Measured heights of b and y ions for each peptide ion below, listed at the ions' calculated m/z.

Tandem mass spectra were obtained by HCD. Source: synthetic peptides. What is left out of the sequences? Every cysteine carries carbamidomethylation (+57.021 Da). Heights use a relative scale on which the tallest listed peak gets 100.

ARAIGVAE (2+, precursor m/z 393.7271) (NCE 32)
m/z 148.060 intensiteit 100 (y1)
m/z 568.357 intensiteit 67 (b6)
m/z 469.288 intensiteit 50 (b5)
m/z 219.098 intensiteit 36 (y2)
m/z 639.394 intensiteit 28 (b7)
m/z 228.146 intensiteit 5 (b2)
m/z 299.183 intensiteit 4 (b3)
m/z 412.267 intensiteit 4 (b4)

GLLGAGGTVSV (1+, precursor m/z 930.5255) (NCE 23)
m/z 726.414 intensiteit 100 (b9)
m/z 647.336 intensiteit 39 (y8)
m/z 627.346 intensiteit 37 (b8)
m/z 813.446 intensiteit 37 (b10)
m/z 760.420 intensiteit 27 (y9)
m/z 519.277 intensiteit 23 (y6)
m/z 526.298 intensiteit 15 (b7)
m/z 590.314 intensiteit 13 (y7)
m/z 469.277 intensiteit 11 (b6)
m/z 412.255 intensiteit 10 (b5)
m/z 462.256 intensiteit 5 (y5)
m/z 341.218 intensiteit 2 (b4)

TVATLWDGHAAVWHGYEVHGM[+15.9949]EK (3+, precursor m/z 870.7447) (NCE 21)
m/z 1062.971 intensiteit 100 (y18^2)
m/z 1205.555 intensiteit 67 (y21^2)
m/z 969.931 intensiteit 33 (y17^2)